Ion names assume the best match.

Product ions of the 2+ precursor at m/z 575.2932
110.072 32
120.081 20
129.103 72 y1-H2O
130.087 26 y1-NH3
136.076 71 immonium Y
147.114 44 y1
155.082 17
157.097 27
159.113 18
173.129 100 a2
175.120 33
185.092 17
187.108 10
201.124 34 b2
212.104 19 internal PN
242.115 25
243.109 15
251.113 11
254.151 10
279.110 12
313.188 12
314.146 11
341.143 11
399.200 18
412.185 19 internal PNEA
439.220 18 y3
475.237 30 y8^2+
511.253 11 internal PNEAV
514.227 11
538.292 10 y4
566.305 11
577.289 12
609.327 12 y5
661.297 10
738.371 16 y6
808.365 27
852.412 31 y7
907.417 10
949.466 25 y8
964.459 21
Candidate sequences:
1) SLPNEAVYEK (99%)
Matched intensity: 57%
Bond coverage: 7 of 9
Neutral mass: 1148.572 Da

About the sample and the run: The digestion used trypsin. The fragments were produced by HCD.